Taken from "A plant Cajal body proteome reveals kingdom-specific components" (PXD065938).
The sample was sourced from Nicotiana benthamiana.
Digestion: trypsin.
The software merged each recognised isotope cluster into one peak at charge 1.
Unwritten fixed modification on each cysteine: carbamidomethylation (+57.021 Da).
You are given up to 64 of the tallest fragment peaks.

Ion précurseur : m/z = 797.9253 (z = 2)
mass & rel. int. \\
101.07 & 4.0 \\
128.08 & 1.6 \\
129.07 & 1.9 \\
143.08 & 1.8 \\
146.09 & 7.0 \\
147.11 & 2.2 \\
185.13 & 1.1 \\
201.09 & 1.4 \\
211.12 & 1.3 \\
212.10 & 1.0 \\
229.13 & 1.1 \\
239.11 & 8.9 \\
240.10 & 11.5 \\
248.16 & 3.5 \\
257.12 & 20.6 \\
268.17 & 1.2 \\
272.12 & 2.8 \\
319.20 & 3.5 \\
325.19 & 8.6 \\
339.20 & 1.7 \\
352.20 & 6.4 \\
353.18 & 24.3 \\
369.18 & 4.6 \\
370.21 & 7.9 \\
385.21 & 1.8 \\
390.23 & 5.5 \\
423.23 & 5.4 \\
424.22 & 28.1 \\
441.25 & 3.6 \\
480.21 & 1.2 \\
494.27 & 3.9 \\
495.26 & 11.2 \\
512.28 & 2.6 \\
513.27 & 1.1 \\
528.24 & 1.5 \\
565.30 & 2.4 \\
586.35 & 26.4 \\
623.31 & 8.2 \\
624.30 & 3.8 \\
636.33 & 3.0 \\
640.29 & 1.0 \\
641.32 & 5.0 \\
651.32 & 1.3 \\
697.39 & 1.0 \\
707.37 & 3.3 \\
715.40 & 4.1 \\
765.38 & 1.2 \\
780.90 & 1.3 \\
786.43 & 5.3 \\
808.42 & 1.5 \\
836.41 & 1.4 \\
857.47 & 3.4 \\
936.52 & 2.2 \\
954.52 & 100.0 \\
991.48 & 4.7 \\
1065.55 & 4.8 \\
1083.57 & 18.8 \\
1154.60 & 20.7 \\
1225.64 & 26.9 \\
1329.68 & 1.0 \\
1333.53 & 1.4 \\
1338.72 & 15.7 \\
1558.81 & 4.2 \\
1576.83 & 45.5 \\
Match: QQIAAEPAAEPVAATK, 0.99
Calculated monoisotopic mass: 1593.8362 Da
Observed mass: 1593.836 Da
Stretches of unproven order: P11-V12
Fragment ions: 147.11 y1; 248.16 y2; 319.20 y3; 390.23 y4; 586.35 y6; 715.40 y7; 786.43 y8; 857.47 y9; 954.52 y10; 1083.57 y11; 1154.60 y12; 1225.64 y13; 1338.72 y14; 257.12 b2; 370.21 b3; 441.25 b4; 512.28 b5; 641.32 b6; 697.39 y7-H2O; 385.21 y8-NH3²⁺; 936.52 y10-H2O; 1065.55 y11-H2O; 239.11 b2-H2O; 240.10 b2-NH3; 352.20 b3-H2O; 353.18 b3-NH3; 423.23 b4-H2O; 424.22 b4-NH3; 494.27 b5-H2O; 495.26 b5-NH3; 623.31 b6-H2O; 624.30 b6-NH3; 991.48 b10-H2O; 1329.68 b14-H2O; 101.07 a1; 229.13 a2; 143.08 int. AA; 185.13 int. IA; 201.09 int. AE; 268.17 int. PVA; 272.12 int. AAE; 339.20 int. PVAA; 369.18 int. AAEP; 565.30 int. PAAEPV